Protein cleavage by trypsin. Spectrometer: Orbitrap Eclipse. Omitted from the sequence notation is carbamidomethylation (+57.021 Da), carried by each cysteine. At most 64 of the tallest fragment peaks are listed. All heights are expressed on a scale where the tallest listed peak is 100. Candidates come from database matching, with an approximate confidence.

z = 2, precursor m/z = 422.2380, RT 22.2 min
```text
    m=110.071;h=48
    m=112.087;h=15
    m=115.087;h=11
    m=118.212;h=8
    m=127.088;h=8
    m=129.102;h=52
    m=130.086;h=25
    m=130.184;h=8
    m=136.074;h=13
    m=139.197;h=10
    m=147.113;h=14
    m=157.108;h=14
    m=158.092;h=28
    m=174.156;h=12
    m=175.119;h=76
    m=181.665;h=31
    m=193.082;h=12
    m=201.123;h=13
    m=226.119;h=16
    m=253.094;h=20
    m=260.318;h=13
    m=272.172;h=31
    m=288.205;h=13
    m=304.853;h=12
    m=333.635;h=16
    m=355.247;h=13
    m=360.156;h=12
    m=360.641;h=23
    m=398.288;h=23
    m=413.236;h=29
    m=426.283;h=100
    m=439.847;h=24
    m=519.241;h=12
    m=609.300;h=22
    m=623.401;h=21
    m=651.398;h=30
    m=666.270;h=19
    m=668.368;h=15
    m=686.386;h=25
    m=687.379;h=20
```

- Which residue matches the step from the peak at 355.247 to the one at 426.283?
  A gap of 71.036 fits alanine (A), residue mass 71.037.

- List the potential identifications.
  RVVAPQSS
Conf.: 0.90

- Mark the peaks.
  imm R-NH3 (112.087); y2 (193.082); b3 (355.247); a4 (398.288); precursor-H2O^2 (413.236); b4 (426.283); a6 (623.401); b6 (651.398); y7 (687.379)

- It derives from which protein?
  Uncharacterized protein Rv2197c (Rv2197c, P9WLI9), residues 207 to 214.

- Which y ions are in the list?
  y2 and y7.

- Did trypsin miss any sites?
  Yes, 1; the enzyme did not cut after R1.